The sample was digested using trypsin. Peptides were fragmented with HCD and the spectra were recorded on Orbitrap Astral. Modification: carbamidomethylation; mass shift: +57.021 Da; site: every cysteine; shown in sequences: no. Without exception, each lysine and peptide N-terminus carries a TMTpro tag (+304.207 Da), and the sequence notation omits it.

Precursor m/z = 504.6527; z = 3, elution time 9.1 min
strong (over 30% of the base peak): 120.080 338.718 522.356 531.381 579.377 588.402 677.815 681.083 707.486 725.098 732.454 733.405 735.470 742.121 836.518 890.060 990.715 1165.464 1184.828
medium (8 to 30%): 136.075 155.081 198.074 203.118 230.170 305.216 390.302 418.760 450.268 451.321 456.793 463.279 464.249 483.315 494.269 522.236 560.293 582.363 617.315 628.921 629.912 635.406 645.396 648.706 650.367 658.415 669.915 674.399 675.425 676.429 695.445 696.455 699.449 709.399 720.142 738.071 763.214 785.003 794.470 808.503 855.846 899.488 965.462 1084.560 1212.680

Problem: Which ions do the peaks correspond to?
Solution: y1 +K 451.321, y2 +A 522.356, y3 +G 579.377, y4 +P 676.429, y4++ 338.718, b2 +LI 531.381, b3 +G 588.402, b4 +F 735.470, b5 +T 836.518, y4-H2O 658.415, a1 390.302, Imm-F 120.080, whole tag 305.216

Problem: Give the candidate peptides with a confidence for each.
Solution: LIGFTPGAK
Estimated confidence: 0.99
Could also be: none found

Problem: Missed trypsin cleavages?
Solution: Zero.

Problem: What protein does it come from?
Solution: Transmembrane protein 94 (TMEM94, Q12767), residues 636 to 644.

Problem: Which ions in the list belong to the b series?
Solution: b2, b3, b4 and b5.